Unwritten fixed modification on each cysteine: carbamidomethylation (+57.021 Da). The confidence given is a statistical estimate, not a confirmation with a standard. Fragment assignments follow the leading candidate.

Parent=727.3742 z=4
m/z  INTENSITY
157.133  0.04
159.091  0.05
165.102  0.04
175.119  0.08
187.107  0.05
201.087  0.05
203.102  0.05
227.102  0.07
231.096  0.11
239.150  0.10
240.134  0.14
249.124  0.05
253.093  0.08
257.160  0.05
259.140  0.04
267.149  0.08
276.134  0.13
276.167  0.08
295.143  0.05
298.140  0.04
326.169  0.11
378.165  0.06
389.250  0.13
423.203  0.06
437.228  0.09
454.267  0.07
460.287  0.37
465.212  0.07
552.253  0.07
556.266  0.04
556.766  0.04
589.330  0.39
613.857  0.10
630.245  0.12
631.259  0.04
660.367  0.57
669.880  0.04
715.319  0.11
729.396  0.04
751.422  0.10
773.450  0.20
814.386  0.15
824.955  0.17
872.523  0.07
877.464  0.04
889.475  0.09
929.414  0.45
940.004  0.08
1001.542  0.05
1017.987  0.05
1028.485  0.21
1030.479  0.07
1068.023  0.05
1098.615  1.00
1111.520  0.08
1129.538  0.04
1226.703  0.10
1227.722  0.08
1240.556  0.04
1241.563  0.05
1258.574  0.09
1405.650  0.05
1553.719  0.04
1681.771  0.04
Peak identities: imm. W at 159.091; y1 at 175.119; internal-AE at 201.087; internal-TE-28 at 203.102; internal-PE at 227.102; internal-TE at 231.096; internal-HD at 253.093; internal-QK at 257.160; y2-17 at 259.140; internal-FF-28 at 267.149; internal-FQ at 276.134; y2 at 276.167; internal-FF at 295.143; internal-PEV at 326.169; internal-DYV at 378.165; y3 at 389.250; internal-FFQ at 423.203; b3 at 437.228; internal-KPEV at 454.267; y4 at 460.287; b7(2+) at 465.212; b4 at 552.253; b9-18(2+) at 556.266; b9-18(2+) 13C at 556.766; y5 at 589.330; y11(2+) at 613.857; y6 at 660.367; b5 at 715.319; y13(2+) at 751.422; y7 at 773.450; b6 at 814.386; y14(2+) at 824.955; y8 at 872.523; y15(2+) at 889.475; b7 at 929.414; y16(2+) at 940.004; b16(2+) at 1017.987; b8 at 1028.485; y10 at 1098.615; b9-18 at 1111.520; b9 at 1129.538; y11 at 1226.703; b10-18 at 1240.556; b10-18 13C at 1241.563; b10 at 1258.574; b11 at 1405.650
Possible sequences: {"WLHDYVDVTEFFQKPEVLAEALTR": 0.99}
Elemental formula: C136H200N32O39 | Theoretical neutral mass: 2905.4650 Da | Share of listed intensity explained: 85% | Bond coverage: 19 of 23 | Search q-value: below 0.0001

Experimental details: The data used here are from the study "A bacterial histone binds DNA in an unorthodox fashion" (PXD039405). Sample details: organism: Bdellovibrio bacteriovorus; material: cells; extract: whole cell extract; method: Q Exactive, HCD, 120 min gradient. The enzyme used for digestion was trypsin. Fragmentation: HCD.